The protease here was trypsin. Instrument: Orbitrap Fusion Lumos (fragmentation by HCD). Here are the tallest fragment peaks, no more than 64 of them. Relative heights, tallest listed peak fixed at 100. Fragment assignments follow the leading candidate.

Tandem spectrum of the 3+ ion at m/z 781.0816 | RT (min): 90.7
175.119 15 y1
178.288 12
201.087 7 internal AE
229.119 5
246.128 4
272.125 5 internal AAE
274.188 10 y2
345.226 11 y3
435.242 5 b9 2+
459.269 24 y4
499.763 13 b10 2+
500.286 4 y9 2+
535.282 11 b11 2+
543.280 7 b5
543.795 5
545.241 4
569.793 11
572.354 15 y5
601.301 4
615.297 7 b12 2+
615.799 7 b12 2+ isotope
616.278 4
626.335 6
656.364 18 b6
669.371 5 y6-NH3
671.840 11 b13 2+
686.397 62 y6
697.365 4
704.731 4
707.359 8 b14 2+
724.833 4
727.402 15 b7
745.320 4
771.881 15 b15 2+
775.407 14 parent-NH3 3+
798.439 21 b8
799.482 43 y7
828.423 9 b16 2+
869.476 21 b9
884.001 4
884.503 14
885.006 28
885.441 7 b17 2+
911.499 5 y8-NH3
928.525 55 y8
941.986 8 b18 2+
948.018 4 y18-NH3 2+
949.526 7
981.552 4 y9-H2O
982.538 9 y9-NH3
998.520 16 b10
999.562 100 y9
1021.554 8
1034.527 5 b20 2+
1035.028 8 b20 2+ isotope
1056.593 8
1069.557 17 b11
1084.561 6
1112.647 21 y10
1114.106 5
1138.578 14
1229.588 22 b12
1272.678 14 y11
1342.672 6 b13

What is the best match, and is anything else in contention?
ADDKLIAAAEAC[+57.0215]IAELNLNAVR
Est. probability: 99%

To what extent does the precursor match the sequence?
The calculated value is m/z 781.0775, and the resulting error is +5.2 ppm.

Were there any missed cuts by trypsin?
The missed-cleavage count is 1, with no cut after K4.